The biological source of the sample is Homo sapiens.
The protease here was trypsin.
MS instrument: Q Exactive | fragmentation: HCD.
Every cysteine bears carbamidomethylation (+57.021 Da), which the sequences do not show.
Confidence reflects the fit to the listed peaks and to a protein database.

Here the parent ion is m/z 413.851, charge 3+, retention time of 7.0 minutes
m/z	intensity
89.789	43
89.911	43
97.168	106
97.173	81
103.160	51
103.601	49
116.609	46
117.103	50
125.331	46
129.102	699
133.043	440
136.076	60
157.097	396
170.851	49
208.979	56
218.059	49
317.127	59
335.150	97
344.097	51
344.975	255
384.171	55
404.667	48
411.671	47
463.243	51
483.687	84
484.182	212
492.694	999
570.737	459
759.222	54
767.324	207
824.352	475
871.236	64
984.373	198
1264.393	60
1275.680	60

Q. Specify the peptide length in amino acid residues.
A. Peptide length = 11 residues.

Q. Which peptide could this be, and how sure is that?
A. VGVCGGSCKRC
Est. probability: 99%
Alternatives: none close

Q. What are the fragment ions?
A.
- 335.15: y2+
- 463.24: y3+
- 767.32: y6+
- 384.17: y6++
- 824.35: y7+
- 984.37: y8+
- 492.69: y8++
- 570.74: y10++
- 157.10: b2+
- 483.69: y8-H2O++
- 484.18: y8-NH3++
- 129.10: a2+
- 218.06: int(CG)
- 317.13: int(GVC)
- 133.04: C(cam) immonium

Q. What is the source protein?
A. Keratin, type II cuticular Hb6 (KRT86, O43790), residues 476 to 486.

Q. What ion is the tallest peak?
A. Ion y8++ is the peak at m/z 492.694: the last 8 residues (CGGSCKRC), charge 2+.